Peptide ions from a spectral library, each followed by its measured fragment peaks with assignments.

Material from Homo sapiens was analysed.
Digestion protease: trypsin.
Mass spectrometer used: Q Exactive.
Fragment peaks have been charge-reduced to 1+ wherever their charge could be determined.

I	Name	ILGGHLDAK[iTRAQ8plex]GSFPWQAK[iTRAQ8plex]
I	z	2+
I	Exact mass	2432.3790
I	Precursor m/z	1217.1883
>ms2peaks
(2433.386,100%) [prec]
(2215.202,36%)
(933.545,20%) [y5]
(451.318,16%) [y1]
(201.183,15%)
(2129.183,12%)
(522.354,12%) [y2]
(1224.667,11%) [y8]
(706.389,11%) [b7]
(219.193,10%)
(1728.001,10%) [y10]
(1209.720,9%) [b9]
(145.101,9%)
(2207.218,8%) [y15]
(478.278,7%) [b5]
(1500.848,7%) [b12]
(2415.381,7%)
(2197.188,6%)
(1080.615,5%) [y6]
(1912.037,5%) [b15]
(143.111,5%)
(591.363,5%) [b6]
(991.540,4%)
(203.184,4%)
(305.211,4%) [whole tag]
(650.412,4%) [y3]
(1167.646,4%) [y7]
(1843.027,4%) [y11]
(1482.841,4%) [b12-H2O]
(777.428,3%) [b8]
(450.280,3%) [a5]
(2093.173,3%) [y13]
(1956.113,3%) [y12]
(563.367,3%) [a6]
(163.111,3%)
(221.194,3%)
(1353.781,3%) [b11]
(147.109,3%)
(110.072,3%) [imm H]
(1472.851,3%) [a12]
END
Probability correct: 99%